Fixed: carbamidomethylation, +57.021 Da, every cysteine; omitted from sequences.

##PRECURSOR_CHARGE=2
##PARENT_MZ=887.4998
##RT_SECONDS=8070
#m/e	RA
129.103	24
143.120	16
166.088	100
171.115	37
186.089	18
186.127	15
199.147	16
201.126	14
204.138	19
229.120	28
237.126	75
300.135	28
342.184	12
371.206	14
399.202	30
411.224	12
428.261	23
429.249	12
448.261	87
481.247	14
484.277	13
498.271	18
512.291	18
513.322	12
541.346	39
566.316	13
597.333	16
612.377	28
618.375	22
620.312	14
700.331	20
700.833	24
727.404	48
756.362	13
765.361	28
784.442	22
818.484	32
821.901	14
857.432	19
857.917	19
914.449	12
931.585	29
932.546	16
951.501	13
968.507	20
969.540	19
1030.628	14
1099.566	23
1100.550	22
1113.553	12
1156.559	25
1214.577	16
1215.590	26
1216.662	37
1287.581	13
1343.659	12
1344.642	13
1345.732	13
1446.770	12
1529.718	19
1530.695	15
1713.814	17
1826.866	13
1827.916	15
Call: IDVTEGEVISLGLPFGK
How sure: strong, 90%
Modified residues: none | Theoretical neutral mass: 1772.9560 Da | Explained intensity: 22% | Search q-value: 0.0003 | Organism: Homo sapiens | Neutral mass: 1772.985 Da | Termini: one end was not made by the enzyme | Order taken from the database: I1-D2, E5-E7, S10-L11, G12-L13, P14-F15, G16-K17
Labelled peaks:
| m/z | ion |
|---|---|
| 129.103 | y_1-H2O |
| 186.127 | y_2-H2O |
| 201.126 | a_2 |
| 204.138 | y_2 |
| 229.120 | b_2 |
| 411.224 | b_4-H2O |
| 448.261 | y_4 |
| 618.375 | y_6 |
| 818.484 | y_8 |
| 931.585 | y_9 |
| 1030.628 | y_10 |
| 1345.732 | y_13 |
| 1446.770 | y_14 |

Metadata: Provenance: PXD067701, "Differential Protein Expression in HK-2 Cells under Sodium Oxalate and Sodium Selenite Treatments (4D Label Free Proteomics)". The sample originates from Homo sapiens. Sample conditions: strain: HK-2; material: cells; treatment: sodium oxalate. Digestion enzyme: trypsin. MS2 spectra: HCD, acquired on Q Exactive.